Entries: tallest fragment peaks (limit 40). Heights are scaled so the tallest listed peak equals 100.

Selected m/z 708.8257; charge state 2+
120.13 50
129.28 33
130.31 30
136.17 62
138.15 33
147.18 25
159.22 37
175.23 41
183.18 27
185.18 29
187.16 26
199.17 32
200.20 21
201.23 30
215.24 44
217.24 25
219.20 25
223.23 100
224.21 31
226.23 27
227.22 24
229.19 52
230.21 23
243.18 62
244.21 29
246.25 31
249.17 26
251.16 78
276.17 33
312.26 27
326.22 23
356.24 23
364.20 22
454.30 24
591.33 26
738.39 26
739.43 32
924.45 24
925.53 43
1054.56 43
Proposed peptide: SYIEWFSEEAR
Confidence: confident
Other contenders: n/a
Modifications: none; Molecular formula: C65H89N15O21; Share of listed intensity explained: 36%; Backbone bonds with an ion: 7 of 10; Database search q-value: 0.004; From protein: Succinate-semialdehyde dehydrogenase, mitochondrial (412305, A0A7M7R8U8); Protein positions: 127-137; Protein's organism: Apis mellifera; Peptide ends: one end was not made by the enzyme; Order taken from the database: S1-Y2, S7-E9
Labelled peaks: 120.13 is immonium F, 136.17 is immonium Y, 159.22 is immonium W, 175.23 is y1, 223.23 is a2, 246.25 is y2, 251.16 is b2, 364.20 is b3, 591.33 is y5, 738.39 is y6, 924.45 is y7

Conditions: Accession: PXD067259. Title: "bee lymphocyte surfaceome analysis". The sample comes from Apis mellifera. Proteins were subjected to digestion with trypsin. Data were collected with HCD fragmentation on Orbitrap Exploris 240. MS2 resolution: low (0.5 m/z tolerance).